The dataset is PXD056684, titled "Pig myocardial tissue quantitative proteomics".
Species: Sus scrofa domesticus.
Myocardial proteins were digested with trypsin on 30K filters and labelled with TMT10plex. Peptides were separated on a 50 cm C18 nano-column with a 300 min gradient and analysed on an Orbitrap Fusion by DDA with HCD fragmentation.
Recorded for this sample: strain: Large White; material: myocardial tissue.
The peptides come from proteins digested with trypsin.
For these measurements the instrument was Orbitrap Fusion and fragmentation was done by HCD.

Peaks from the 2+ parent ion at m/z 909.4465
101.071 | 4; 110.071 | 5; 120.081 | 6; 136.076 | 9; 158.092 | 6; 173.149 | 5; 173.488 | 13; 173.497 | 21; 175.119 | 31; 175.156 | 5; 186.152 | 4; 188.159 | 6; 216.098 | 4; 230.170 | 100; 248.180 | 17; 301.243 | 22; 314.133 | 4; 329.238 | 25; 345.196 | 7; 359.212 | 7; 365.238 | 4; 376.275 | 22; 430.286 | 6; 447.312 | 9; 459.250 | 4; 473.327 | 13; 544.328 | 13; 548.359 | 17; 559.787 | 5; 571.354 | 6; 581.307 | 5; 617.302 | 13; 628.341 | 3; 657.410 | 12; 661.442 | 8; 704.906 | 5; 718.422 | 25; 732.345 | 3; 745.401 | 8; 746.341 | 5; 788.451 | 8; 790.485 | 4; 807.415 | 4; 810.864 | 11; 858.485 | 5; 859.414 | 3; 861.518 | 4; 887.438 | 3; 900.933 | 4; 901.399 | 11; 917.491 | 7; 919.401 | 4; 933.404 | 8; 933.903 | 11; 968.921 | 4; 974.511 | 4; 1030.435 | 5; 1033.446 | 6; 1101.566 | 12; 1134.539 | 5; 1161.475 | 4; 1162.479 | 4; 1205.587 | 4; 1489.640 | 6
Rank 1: [+229.1629]-VTNLMEGC[+57.0215]AYQFR
Est. probability: 0.99
Runners-up: none close
Mods: a TMT 6/10/11-plex tag on the N-terminus and carbamidomethylation on C8
Formula: C76[13C]4H125N20[15N]O23S2
Precursor mass error: -1.0 ppm
Backbone bonds with an ion: 10 of 12
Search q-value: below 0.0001
Residues whose order the peaks leave open: Y10-F12
Explained peaks: 175.119 -> y1, 901.399 -> y7, 1030.435 -> y8, 1161.475 -> y9, 1489.640 -> y12, 329.238 -> b1, 430.286 -> b2, 544.328 -> b3, 657.410 -> b4, 788.451 -> b5, 917.491 -> b6, 974.511 -> b7, 1134.539 -> b8, 1205.587 -> b9, 158.092 -> y1-NH3, 301.243 -> a1, 900.933 -> precursor-NH3++, 101.071 -> imm(Q), 120.081 -> imm(F), 136.076 -> imm(Y), 230.170 -> cleaved tag, 1162.479 -> y9 isotope